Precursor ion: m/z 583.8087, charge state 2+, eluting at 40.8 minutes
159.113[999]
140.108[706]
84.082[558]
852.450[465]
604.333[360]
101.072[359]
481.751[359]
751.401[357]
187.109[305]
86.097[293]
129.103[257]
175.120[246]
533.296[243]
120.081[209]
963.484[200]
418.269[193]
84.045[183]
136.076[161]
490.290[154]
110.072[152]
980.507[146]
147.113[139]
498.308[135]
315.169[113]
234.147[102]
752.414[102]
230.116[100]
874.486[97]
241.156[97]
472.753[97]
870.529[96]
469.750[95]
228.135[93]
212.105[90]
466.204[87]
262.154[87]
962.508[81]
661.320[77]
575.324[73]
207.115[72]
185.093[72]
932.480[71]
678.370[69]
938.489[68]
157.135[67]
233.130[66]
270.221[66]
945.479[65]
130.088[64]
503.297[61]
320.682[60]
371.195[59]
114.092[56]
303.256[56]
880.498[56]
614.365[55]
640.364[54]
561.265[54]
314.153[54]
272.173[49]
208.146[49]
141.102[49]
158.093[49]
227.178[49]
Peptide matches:
- SVQTFADK[Propionyl]SK	highly likely
Modifications: propionylation on K8
Theoretical neutral mass: 1165.5979 Da
Matched intensity: 59%
Bond coverage: 8 of 9
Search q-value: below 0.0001
Protein: F-actin-capping protein subunit beta (CAPZB, P47756)
Residues: 245-254
Organism: Homo sapiens
Observed mass: 1165.603 Da
Ions assigned: a2 = 159.113; K-NH3 immonium = 84.082; y7 = 852.450; y5 = 604.333; Q immonium = 101.072; y8-H2O++ = 481.751; y6 = 751.401; b2 = 187.109; y1-H2O = 129.103; y4 = 533.296; F immonium = 120.081; y8-NH3 = 963.484; y3 = 418.269; Q-NH3 immonium = 84.045; y8 = 980.507; y1 = 147.113; b3 = 315.169; y2 = 234.147; internal QT = 230.116; internal VQ = 228.135; internal QT-H2O = 212.105; y8-H2O = 962.508; y1-NH3 = 130.088; internal ADK[Propionyl] = 371.195

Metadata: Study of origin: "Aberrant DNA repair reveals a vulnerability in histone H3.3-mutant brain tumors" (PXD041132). This sample is of Homo sapiens origin. Experimental condition: strain: U2OS; material: cells (histone gel bands from total extract). Protease for the digest: trypsin. MS instrument: Q Exactive HF | fragmentation: HCD.